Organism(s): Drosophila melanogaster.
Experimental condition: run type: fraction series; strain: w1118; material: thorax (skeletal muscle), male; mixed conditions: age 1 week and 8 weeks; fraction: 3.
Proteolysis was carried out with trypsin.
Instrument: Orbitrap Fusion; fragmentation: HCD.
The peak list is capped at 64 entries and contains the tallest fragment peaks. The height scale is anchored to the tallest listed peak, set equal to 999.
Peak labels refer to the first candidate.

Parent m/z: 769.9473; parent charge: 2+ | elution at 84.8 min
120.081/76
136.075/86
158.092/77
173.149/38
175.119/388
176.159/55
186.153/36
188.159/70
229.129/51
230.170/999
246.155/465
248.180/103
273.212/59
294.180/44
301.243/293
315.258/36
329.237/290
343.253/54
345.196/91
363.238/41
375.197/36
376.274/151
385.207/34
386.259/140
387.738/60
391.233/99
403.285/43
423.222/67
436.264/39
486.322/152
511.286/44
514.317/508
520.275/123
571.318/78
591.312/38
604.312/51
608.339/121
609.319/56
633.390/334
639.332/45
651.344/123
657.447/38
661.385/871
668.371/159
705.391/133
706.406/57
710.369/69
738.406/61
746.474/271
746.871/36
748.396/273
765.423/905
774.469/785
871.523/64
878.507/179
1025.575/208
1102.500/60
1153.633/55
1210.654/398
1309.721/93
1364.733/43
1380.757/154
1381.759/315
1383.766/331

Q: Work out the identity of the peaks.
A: y1 +R = 175.119, y2 +A = 246.155, y3 +E = 375.197, y5 +PV = 571.318, y6 +P = 668.371, y7 +P = 765.423, y8 +L = 878.507, y9 +F = 1025.575, y10 +Q = 1153.633, y11 +G = 1210.654, b1 +(tmt)-V = 329.237, b2 +G = 386.259, b3 +Q = 514.317, b4 +F = 661.385, b5 +L = 774.469, b6 +P = 871.523, y1-NH3 = 158.092, y2-NH3 = 229.129, y6-NH3 = 651.344, y7-NH3 = 748.396, a1 = 301.243, a3 = 486.322, a4 = 633.390, a5 = 746.474, internal PPV = 294.180, internal PPPV = 391.233, internal PPVE = 423.222, internal PPPVE = 520.275, internal PPPVEA = 591.312, imm F = 120.081, whole tag = 230.170

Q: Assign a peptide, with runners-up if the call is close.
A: (tmt)-VGQFLPPPVEAR (very high, 99%)